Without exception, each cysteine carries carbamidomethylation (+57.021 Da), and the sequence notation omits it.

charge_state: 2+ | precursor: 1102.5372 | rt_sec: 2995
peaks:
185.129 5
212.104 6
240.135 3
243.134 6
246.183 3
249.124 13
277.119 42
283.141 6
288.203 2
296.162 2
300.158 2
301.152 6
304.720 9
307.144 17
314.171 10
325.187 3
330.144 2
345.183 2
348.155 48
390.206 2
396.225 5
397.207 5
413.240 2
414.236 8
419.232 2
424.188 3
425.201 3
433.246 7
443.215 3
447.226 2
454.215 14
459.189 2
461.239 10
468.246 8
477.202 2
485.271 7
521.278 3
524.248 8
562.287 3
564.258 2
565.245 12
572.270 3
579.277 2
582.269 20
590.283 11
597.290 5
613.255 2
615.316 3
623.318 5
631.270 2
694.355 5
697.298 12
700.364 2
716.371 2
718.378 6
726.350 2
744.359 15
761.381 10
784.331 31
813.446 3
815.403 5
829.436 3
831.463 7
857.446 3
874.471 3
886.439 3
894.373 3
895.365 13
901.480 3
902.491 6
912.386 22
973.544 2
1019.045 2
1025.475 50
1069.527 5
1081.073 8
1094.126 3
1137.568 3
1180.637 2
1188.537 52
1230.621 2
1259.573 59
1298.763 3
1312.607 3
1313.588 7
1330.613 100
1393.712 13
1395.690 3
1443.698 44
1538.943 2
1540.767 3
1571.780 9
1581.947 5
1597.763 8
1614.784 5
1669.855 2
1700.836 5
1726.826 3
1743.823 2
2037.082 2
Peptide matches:
#1 FEALEK[Carbamyl]IAAYLQSDQFCK (confidence 90%)
Mods: carbamylation on K6
Precursor mass error: -1.0 ppm
Bonds covered: 15 of 17
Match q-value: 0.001
Neutral mass: 2203.060 Da
Order not shown by the fragments: F1-E2, C17-K18
Peak labels:
  1330.613 y(11)
  1259.573 y(10)
  1188.537 y(9)
  1025.475 y(8)
  348.155 b(3)
  1443.698 y(12)
  277.119 b(2)
  784.331 y(6)
  912.386 y(7)
  582.269 y(4)
  307.144 y(2)
  744.359 b(6)-NH3
  454.215 y(3)
  249.124 a(2)
  895.365 y(7)-NH3
  565.245 y(4)-NH3
  697.298 y(5)
  590.283 b(5)
  461.239 b(4)
  314.171 EAL internal
  761.381 b(6)
  1597.763 y(13)-NH3
  414.236 LEK[Carbamyl] internal
  1313.588 y(11)-NH3
  433.246 a(4)
  485.271 ALEK[Carbamyl] internal
  283.141 EK[Carbamyl]-H2O internal
  243.134 LE internal
  301.152 EK[Carbamyl] internal
  185.129 AL internal
  1614.784 y(13)
  396.225 LEK[Carbamyl]-H2O internal
  894.373 y(7)-H2O
  562.287 a(5)
  857.446 b(7)-NH3
  443.215 EALE internal
  1726.826 y(14)-NH3
  572.270 b(5)-H2O
  874.471 b(7)
  1312.607 y(11)-H2O
  564.258 y(4)-H2O
  330.144 b(3)-H2O
  419.232 IAAY internal
  296.162 EAL-H2O internal

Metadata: The sample was obtained from Homo sapiens. The study seeks substrates of the prolyl hydroxylase EglN2 in triple negative breast cancer by trapping enzyme-substrate complexes with DMOG (plus hypoxia) treatment. GST-control or GST-EglN2 pull-downs from HIF-1α-depleted breast cancer cells, under normoxia or hypoxia + DMOG, were analysed by LC-MS/MS to find binding partners. The sample: material: cell lysate GST pull-down; extract: GST affinity purification, tryptic peptides. Digestion of the proteins employed trypsin. The mass spectrometer used was Q Exactive, with HCD as the fragmentation method.